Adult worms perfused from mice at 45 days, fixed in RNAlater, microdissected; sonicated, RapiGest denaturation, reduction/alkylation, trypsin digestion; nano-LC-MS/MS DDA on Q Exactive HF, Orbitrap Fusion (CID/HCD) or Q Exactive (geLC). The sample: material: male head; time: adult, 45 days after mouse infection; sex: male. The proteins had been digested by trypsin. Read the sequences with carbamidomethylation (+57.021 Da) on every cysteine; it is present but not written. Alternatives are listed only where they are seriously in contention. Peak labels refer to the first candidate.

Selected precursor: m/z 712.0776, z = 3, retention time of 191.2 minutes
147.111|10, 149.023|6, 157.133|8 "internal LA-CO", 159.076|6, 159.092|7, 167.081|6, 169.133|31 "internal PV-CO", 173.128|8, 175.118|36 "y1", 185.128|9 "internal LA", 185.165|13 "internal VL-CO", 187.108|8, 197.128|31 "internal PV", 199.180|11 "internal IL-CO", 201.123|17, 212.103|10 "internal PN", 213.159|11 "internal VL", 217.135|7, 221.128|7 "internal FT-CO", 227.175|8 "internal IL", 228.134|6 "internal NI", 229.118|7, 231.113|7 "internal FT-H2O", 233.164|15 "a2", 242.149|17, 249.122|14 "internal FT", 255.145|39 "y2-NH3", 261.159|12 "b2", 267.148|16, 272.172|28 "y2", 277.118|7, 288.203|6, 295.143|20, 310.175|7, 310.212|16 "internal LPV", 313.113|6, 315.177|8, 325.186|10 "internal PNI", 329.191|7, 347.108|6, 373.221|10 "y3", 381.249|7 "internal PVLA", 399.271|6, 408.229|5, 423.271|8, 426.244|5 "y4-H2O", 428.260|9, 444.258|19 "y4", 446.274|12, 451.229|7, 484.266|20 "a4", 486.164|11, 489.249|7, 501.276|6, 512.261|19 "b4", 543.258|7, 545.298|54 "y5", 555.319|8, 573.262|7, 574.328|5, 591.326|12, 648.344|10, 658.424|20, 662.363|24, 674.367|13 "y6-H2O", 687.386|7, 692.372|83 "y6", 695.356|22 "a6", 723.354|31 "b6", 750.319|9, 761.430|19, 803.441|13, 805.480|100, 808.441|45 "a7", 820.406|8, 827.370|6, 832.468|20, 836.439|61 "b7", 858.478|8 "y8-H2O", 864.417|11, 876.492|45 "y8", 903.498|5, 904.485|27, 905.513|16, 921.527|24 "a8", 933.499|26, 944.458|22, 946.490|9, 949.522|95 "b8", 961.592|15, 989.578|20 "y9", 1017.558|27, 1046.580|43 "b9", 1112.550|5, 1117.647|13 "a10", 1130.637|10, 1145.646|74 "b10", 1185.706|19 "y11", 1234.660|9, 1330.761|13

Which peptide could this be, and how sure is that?
IFNHPNILPVLAIFTATPR (very strong)

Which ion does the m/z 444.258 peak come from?
The ion observed at m/z 444.258 is y4. It represents the last 4 residues (ATPR), charge 1+.

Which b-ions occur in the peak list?
b2, b4, b6, b7, b8, b9 and b10.

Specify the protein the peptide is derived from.
Protein kinase (A0A3Q0KIA3), residues 247 to 265.

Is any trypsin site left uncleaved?
It has none.